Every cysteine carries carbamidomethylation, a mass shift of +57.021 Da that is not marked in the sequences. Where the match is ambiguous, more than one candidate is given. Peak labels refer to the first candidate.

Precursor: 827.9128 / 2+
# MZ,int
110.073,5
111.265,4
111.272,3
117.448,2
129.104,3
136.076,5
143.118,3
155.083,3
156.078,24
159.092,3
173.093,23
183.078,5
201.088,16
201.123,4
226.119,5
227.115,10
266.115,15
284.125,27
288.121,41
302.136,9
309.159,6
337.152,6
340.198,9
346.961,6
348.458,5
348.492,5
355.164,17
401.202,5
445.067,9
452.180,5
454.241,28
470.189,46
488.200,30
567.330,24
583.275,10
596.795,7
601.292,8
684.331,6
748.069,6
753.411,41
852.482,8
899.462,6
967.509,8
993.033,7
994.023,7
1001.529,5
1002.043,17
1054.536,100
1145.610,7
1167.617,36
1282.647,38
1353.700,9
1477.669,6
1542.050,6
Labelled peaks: y9 (1054.536); b5-18 (470.189); y6 (753.411); int TAD (288.121); y11 (1282.647); y10 (1167.617); b5 (488.200); y4 (454.241); b3-18 (284.125); y1 (156.078); y5 (567.330); a2 (173.093); b4-18 (355.164); b2 (201.088); y2 (227.115); b6-18 (583.275); b3 (302.136); y12 (1353.700); y3 (340.198); y8 (967.509); y7 (852.482); b6 (601.292); int TADI (401.202); b2-18 (183.078); imm H (110.073); int IS (201.123); imm W (159.092)
Hits:
1. EATADISDVWLNLAH: 0.99
Chemical formula: C73H111N19O25
Intensity explained: 78%
Bond coverage: 13 of 14
Organism: Homo sapiens
Measured neutral mass: 1653.811 Da
Stretches of unproven order: E1-A2

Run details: The material is from Homo sapiens. Acquired with HCD fragmentation.